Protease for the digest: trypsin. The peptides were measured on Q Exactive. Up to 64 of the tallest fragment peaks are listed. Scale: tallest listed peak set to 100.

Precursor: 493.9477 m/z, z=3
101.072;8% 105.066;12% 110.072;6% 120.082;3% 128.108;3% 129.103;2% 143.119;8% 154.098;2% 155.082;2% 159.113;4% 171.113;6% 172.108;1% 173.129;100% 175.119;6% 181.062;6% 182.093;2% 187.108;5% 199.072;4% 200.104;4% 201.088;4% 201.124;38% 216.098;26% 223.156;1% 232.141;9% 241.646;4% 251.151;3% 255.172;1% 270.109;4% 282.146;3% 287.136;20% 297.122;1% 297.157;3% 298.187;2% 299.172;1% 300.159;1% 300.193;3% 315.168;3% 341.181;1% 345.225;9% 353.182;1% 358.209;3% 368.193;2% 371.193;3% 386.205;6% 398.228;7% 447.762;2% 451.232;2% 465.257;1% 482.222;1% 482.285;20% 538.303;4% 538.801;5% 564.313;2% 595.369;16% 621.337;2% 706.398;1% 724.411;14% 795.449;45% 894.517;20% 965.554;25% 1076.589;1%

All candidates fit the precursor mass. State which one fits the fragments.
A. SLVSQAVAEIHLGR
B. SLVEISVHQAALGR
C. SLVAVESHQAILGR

Which one? A, SLVSQAVAEIHLGR. Count of matched b and y ions: 15 for A, 5 for B and 5 for C.

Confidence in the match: 99%
Marked peaks: 175.119 (y1 +R), 232.141 (y2 +G), 345.225 (y3 +L), 482.285 (y4 +H), 241.646 (y4^2+), 595.369 (y5 +I), 298.187 (y5^2+), 724.411 (y6 +E), 795.449 (y7 +A), 398.228 (y7^2+), 894.517 (y8 +V), 447.762 (y8^2+), 965.554 (y9 +A), 201.124 (b2 +SL), 300.193 (b3 +V), 465.257 (y4-NH3), 706.398 (y6-H2O), 1076.589 (y10-NH3), 538.303 (y10-H2O^2+), 538.801 (y10-NH3^2+), 173.129 (a2), 143.119 (int AV-CO), 159.113 (int VS-CO), 171.113 (int AV), 172.108 (int QA-CO), 187.108 (int VS), 200.104 (int QA), 201.088 (int AE), 216.098 (int SQ), 223.156 (int IH-CO), 251.151 (int IH), 287.136 (int SQA), 297.157 (int VSQ-H2O), 299.172 (int QAV), 315.168 (int VSQ), 371.193 (int AVAE), 386.205 (int VSQA), 451.232 (int AEIH), 101.072 (immonium Q), 110.072 (immonium H)